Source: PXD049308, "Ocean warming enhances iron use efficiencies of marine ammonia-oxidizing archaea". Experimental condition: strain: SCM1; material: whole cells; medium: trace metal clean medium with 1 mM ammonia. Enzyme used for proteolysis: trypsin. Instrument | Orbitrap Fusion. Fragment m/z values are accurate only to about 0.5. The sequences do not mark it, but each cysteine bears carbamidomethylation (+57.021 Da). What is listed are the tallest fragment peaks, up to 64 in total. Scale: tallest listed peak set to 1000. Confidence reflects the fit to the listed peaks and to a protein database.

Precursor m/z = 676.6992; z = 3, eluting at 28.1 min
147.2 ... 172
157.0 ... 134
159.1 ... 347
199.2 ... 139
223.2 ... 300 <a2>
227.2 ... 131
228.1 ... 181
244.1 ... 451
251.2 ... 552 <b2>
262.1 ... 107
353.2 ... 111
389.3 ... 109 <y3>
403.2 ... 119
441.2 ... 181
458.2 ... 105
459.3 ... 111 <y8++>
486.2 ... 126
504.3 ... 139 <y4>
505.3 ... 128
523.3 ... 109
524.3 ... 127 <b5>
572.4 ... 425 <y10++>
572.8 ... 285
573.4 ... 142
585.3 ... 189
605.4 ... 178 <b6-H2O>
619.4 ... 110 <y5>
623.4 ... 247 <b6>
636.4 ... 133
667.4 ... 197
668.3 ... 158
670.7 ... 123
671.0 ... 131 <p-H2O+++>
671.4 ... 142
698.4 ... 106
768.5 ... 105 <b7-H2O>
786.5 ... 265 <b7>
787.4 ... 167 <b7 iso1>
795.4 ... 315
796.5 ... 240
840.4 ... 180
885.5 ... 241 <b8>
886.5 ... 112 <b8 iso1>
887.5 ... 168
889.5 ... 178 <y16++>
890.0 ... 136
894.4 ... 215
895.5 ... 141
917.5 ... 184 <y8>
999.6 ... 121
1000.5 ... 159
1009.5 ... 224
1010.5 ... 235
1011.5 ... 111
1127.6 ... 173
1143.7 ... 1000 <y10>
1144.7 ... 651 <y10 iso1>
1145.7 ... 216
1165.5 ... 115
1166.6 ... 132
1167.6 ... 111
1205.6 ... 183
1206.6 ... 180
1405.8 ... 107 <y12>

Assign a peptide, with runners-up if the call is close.
1) HLTATVYVPEGLKDDTLR, probability 99%

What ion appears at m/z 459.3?
That's y8++ at m/z 459.3, in other words the last 8 residues (GLKDDTLR), charge 2+.

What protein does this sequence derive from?
Uncharacterized protein (Nmar_1712, A9A2T1), residues 242 to 259.

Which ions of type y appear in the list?
y3, y4, y5, y8, y10, y12 and y16.

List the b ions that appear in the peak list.
b2, b5, b6, b7 and b8.